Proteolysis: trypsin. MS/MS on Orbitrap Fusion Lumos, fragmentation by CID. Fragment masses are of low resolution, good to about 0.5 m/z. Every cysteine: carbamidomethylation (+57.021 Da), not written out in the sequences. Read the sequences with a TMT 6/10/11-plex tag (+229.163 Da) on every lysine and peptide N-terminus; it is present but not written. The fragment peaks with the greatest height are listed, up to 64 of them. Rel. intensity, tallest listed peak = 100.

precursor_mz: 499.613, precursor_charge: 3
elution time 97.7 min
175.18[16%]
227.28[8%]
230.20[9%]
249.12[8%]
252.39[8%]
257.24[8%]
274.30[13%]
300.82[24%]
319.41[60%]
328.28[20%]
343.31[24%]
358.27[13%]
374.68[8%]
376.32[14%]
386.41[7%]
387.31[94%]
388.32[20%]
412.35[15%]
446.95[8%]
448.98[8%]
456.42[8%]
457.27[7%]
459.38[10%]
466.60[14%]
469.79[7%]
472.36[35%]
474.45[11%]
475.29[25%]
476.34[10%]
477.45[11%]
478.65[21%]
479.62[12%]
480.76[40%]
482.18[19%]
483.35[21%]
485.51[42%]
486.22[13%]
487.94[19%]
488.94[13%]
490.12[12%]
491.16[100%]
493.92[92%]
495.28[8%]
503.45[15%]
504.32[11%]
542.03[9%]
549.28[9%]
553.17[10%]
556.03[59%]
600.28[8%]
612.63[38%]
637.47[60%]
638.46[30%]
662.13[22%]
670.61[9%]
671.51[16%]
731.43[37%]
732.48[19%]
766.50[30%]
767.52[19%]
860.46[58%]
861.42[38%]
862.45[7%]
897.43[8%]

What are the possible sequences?
ICPMEHILVR, probability 0.99

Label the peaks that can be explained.
y1 at 175.18 | y2 at 274.30 | y3 at 387.31 | y5 at 637.47 | y5(2+) at 319.41 | y6 at 766.50 | y7 at 897.43 | b1 at 343.31 | b2 at 503.45 | b3 at 600.28 | b4 at 731.43 | b5 at 860.46 | b7(2+) at 556.03 | b8(2+) at 612.63 | b9(2+) at 662.13 | y2-17 at 257.24 | y4-17 at 483.35 | y6-18(2+) at 374.68 | a2 at 475.29 | precursor-18(3+) at 493.92 | y3 iso1 at 388.32 | y5 iso1 at 638.46 | b4 iso1 at 732.48 | y6 iso1 at 767.52 | b5 iso1 at 861.42

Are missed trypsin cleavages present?
No.